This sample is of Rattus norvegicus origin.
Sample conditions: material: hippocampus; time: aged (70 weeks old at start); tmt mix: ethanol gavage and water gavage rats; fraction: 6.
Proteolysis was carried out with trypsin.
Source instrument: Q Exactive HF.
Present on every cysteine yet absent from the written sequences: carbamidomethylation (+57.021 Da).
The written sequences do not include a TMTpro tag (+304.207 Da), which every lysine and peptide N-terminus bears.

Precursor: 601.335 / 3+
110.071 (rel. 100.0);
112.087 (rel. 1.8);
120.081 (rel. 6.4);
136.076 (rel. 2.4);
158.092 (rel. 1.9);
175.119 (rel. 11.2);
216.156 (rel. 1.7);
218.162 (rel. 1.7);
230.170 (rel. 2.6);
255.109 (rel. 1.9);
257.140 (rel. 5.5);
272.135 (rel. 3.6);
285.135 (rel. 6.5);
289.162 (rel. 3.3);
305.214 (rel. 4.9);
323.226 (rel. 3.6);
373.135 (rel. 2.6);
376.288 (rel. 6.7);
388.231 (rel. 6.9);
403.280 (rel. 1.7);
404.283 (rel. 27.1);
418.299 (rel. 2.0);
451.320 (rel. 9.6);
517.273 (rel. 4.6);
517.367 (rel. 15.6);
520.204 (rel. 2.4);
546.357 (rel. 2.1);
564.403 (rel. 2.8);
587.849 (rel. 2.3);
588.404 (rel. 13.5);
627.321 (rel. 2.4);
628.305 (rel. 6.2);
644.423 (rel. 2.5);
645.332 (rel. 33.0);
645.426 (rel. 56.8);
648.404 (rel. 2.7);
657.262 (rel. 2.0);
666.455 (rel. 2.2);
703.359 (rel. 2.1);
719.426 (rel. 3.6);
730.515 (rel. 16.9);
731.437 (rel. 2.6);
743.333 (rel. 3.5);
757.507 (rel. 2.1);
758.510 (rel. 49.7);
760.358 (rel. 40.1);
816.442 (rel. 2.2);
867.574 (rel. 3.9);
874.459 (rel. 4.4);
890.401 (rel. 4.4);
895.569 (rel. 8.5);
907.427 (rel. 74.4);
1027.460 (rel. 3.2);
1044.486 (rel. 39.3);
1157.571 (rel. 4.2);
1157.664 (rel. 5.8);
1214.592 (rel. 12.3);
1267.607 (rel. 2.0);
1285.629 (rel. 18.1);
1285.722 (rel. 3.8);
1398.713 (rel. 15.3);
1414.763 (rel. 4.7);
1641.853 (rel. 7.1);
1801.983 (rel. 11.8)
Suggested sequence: VIAGLHFDQEVNR
Confidence: almost certain
Mods: only the fixed ones
Chemical formula: C74[13C]7H129N21[15N]2O23
Monoisotopic mass: 1800.9807 Da
Intensity explained: 90%
Bonds covered: 12 of 12
From protein: Ethanolamine-phosphate cytidylyltransferase (Pcyt2, O88637)
Position in protein: 263-275
Termini: one end was not made by the enzyme
Stretches of unproven order: none
Interpreted peaks: 110.07 (Imm-H), 907.43 (y_7), 645.43 (b_4), 758.51 (b_5), 760.36 (y_6), 1044.49 (y_8), 645.33 (y_5), 404.28 (b_1), 1285.63 (y_11), 730.52 (a_5), 517.37 (b_2), 1398.71 (y_12), 588.40 (b_3), 1214.59 (y_10), 1801.98 (prec), 175.12 (y_1), 895.57 (b_6), 388.23 (y_3), 376.29 (a_1), 285.14 (internal HF), 120.08 (Imm-F), 628.31 (y_5-NH3), 1157.66 (b_8), 257.14 (internal HF-CO), 305.21 (intact tag), 1414.76 (b_10), 517.27 (y_4), 890.40 (y_7-NH3), 1157.57 (y_9), 867.57 (a_6), 1285.72 (b_9), 272.14 (y_2-NH3), 743.33 (y_6-NH3), 289.16 (y_2), 1027.46 (y_8-NH3), 373.14 (internal DQE), 627.32 (y_5-H2O), 520.20 (internal FDQE), 1267.61 (y_11-H2O), 158.09 (y_1-NH3), 112.09 (Imm-R-NH3)